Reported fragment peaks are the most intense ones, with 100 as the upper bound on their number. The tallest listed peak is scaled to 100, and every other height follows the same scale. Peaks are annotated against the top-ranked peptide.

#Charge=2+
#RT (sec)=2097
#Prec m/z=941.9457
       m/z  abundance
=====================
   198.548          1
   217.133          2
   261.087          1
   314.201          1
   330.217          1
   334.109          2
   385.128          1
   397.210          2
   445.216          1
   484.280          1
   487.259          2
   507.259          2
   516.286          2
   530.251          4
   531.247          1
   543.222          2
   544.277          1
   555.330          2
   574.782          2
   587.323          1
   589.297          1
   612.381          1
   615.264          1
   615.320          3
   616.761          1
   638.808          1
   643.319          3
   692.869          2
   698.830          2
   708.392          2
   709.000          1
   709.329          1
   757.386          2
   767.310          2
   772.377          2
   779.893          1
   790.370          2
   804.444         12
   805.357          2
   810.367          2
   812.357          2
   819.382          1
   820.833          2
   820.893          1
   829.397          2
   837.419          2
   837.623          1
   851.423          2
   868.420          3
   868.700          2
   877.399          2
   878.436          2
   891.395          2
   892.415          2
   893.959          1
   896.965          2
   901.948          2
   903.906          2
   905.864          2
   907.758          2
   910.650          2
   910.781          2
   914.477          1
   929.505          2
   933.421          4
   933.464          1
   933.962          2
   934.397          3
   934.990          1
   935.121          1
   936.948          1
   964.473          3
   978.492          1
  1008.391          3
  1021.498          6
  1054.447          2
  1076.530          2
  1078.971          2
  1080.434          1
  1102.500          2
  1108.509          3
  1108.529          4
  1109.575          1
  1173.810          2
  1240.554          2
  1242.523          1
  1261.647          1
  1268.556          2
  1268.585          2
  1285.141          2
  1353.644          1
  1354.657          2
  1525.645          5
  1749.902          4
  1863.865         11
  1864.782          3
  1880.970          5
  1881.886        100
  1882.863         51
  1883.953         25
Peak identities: 217.133 = a2 | 330.217 = a3 | 487.259 = b4 | 516.286 = a5 | 544.277 = b5 | 587.323 = a6 | 615.320 = b6 | 804.444 = y8 | 933.421 = prec-NH3++ | 964.473 = y9 | 1021.498 = y10 | 1108.529 = y11 | 1268.556 = y12 | 1525.645 = y15 | 1882.863 = prec
What it could be:
1) MLLQ[+0.9840]GAC[+57.0215]SGC[+57.0215]PSSTATLK, probability 0.90
Monoisotopic mass: 1881.8635 Da; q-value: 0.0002; Protein match: NifU family protein (D1631_16100, A0A3M7L5M2); Position in protein: 252-269

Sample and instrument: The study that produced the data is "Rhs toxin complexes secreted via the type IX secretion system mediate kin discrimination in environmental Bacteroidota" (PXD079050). Sample origin: Chryseobacterium nematophagum. The study asks how Rhs toxin complexes (RtnA, RtnB, RtnC) of Chryseobacterium nematophagum are secreted and whether secretion depends on the type IX secretion system. Culture supernatant proteins (secretomes) from wild type and a T9SS mutant were compared by label-free proteomics, three replicates each. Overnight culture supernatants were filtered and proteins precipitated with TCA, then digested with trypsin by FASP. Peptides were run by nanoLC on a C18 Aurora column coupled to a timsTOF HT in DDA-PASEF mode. Sample details: material: culture supernatant (secreted proteins); time: overnight culture; extract: TCA precipitation. enzyme=trypsin. Acquired on timsTOF HT.